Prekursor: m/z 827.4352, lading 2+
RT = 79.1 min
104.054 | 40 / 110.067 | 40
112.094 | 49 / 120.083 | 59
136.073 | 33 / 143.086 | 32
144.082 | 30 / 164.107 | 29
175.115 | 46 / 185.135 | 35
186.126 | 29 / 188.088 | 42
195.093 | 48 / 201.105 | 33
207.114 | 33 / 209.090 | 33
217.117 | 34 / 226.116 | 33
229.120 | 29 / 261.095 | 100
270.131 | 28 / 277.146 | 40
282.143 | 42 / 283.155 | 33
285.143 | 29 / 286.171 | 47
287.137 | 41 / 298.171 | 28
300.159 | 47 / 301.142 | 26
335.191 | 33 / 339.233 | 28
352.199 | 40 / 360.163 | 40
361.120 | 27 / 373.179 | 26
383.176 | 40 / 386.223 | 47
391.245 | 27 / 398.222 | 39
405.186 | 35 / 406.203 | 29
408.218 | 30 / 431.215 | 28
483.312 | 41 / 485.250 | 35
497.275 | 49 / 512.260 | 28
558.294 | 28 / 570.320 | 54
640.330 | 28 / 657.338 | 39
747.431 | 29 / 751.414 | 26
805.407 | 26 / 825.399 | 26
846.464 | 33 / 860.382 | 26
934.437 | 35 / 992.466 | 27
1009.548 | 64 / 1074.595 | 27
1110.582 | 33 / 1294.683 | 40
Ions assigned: y9 (1009.548), y10 (1110.582), b2 (261.095), b3 (360.163), imm. M (104.054)
Proposed sequence: MEVALTYIYGIGPAR, 90%
Elemental formula: C76H120N18O21S
Calculated mass: 1652.8596 Da
Share of listed intensity explained: 12%
Backbone bonds with an ion: 4 of 14
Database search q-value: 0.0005
Protein: Small ribosomal subunit protein uS13 (rpsM, Q8NSV6)
Species: Corynebacterium glutamicum
Neutral mass: 1652.856 Da
Order taken from the database: M1-E2, A4-L5, Y7-R15

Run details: Species of origin: Corynebacterium glutamicum ATCC 13032. The sample: strain: ATCC 13032; genotype: wild type; material: cells; medium: glucose minimal medium; time: late exponential phase; treatment: regular iron; dose: 36 µM iron. Peptides were produced with trypsin as the protease. Data acquired on TripleTOF 6600.